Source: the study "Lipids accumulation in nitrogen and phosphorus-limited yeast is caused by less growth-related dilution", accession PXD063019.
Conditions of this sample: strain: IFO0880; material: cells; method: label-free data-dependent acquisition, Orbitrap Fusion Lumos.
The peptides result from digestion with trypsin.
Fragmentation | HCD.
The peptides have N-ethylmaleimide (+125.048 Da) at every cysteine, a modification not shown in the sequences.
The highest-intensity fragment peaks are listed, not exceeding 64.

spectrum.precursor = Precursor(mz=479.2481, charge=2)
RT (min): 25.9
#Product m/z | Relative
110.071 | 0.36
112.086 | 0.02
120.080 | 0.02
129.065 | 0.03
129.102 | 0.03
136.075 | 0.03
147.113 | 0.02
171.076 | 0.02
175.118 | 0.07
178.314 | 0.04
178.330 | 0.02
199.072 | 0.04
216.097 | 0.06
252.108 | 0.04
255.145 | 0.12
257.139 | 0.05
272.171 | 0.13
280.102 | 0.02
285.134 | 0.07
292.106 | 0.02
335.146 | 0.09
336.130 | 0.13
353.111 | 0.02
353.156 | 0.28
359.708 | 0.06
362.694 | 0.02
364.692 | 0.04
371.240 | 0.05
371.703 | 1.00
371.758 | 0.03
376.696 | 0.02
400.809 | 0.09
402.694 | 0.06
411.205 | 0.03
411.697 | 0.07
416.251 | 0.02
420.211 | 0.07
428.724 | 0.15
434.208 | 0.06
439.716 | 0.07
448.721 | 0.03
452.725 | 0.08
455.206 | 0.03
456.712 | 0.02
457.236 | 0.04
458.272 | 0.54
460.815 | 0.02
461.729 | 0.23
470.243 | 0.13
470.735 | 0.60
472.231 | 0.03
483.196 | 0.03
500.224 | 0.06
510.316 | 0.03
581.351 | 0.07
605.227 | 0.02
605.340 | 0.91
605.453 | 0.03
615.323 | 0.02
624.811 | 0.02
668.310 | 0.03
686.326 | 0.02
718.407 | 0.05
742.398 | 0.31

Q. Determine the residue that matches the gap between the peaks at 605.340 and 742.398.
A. It works out to 137.058, which fits histidine (H) (residue mass 137.059).

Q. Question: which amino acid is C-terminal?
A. R (arginine).

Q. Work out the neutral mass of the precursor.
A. Using (m/z − 1.00728) × 2, the mass is 956.482 Da.

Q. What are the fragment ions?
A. y1+ +R 175.118, y2+ +P 272.171, y3+ +V 371.240, y4+ +S 458.272, y5+ +F 605.340, y6+ +H 742.398, y6++ 371.703, y7++ +N 428.724, b2+ +TN 216.097, b3+ +H 353.156, b4+ +F 500.224, b6+ +SV 686.326, y2-NH3+ 255.145, y6-H2O++ 362.694, y7-NH3++ 420.211, b2-NH3+ 199.072, b3-H2O+ 335.146, b3-NH3+ 336.130, b4-NH3+ 483.196, b6-H2O+ 668.310, a4+ 472.231, precursor-H2O++ 470.243, precursor-NH3++ 470.735, internal NH 252.108, internal HF-CO 257.139, internal HF 285.134, immonium H 110.071, immonium R-NH3 112.086, immonium F 120.080

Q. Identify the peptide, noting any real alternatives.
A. TNHFSVPR
Match probability: 99%
Lower-ranked matches: none

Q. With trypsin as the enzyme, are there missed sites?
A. None present.

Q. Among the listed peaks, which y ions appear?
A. y1, y2, y3, y4, y5, y6 and y7.